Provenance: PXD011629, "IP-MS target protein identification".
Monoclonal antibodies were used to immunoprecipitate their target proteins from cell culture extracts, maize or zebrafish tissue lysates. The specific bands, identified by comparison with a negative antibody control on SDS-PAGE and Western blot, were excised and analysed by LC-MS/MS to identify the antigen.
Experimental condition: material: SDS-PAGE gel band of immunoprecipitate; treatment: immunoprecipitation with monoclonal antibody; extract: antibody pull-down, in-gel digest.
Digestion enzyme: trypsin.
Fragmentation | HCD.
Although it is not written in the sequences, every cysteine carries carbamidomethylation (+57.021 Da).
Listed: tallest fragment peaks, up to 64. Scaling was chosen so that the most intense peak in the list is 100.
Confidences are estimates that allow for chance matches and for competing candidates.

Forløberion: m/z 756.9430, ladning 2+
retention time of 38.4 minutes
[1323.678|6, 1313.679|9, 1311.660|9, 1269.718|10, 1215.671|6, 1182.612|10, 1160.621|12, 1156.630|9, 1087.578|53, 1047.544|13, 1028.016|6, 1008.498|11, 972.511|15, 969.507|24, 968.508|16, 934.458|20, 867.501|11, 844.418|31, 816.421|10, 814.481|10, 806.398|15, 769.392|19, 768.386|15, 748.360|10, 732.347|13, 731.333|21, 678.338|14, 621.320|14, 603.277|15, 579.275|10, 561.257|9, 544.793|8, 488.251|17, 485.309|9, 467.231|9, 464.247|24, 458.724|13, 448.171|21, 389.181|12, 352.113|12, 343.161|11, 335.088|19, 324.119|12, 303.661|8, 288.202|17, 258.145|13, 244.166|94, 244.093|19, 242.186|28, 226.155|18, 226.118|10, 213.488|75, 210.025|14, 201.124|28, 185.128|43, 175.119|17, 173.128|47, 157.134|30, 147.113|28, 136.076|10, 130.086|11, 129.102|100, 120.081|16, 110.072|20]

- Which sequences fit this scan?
  AIIKPQYVDQIPK
Probability correct: 0.99

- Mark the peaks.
  147.113 [y1] | 244.166 [y2] | 485.309 [y4] | 1087.578 [y9] | 1215.671 [y10] | 185.128 [b2] | 814.481 [b7] | 1156.630 [b10] | 1269.718 [b11] | 129.102 [y1-H2O] | 130.086 [y1-NH3] | 226.155 [y2-H2O] | 972.511 [y8-H2O] | 157.134 [a2] | 343.161 [VDQ internal] | 389.181 [PQY internal] | 488.251 [PQYV internal] | 603.277 [PQYVD internal] | 731.333 [PQYVDQ internal] | 136.076 [imm. Y]

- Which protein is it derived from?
  ATP-binding cassette sub-family E member 1 (ABCE1, P61221, Homo sapiens), residues 166 to 178.